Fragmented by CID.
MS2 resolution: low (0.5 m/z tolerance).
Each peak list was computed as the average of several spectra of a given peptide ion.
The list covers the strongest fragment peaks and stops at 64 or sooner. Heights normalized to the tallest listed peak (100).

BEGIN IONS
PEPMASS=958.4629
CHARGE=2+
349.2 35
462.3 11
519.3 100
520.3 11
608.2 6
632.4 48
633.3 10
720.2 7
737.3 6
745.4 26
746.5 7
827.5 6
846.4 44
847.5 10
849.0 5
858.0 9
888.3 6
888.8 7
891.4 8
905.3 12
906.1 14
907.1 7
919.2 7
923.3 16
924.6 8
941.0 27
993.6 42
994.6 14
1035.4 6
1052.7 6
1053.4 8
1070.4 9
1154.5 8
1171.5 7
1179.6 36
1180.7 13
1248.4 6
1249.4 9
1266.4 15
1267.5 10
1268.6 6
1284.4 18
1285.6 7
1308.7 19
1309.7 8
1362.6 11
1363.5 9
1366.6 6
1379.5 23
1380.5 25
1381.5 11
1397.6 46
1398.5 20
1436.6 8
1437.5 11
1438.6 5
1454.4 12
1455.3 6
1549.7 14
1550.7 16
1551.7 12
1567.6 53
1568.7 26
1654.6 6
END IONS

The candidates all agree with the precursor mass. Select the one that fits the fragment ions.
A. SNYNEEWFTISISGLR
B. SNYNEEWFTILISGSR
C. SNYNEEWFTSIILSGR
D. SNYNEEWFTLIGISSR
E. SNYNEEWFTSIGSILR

D
The counts of b and y ions that match are 15 for A, 18 for B, 13 for C, 22 for D and 13 for E.

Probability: 0.99
Fragment matches: y3 at 349.2, y4 at 462.3, y5 at 519.3, y6 at 632.4, y7 at 745.4, y8 at 846.4, y9 at 993.6, y10 at 1179.6, y11 at 1308.7, y14++ at 858.0, b5 at 608.2, b6 at 737.3, b7 at 923.3, b8 at 1070.4, b9 at 1171.5, b10 at 1284.4, b11 at 1397.6, b12 at 1454.4, b13 at 1567.6, b14 at 1654.6, y14-H2O++ at 849.0, b6-NH3 at 720.2, b7-H2O at 905.3, b8-NH3 at 1053.4, b9-NH3 at 1154.5, b10-H2O at 1266.4, b11-H2O at 1379.5, b11-NH3 at 1380.5, b12-H2O at 1436.6, b13-H2O at 1549.7, b13-NH3 at 1550.7, b7-NH3 or y15-H2O++ at 906.1, y12 or b12-NH3 at 1437.5, y5 isotope at 520.3, y6 isotope at 633.3, y7 isotope at 746.5, y8 isotope at 847.5, y9 isotope at 994.6, y10 isotope at 1180.7, b10 isotope at 1285.6, y11 isotope at 1309.7, b11-NH3 isotope at 1381.5, b11 isotope at 1398.5, b12 isotope at 1455.3, b13 isotope at 1568.7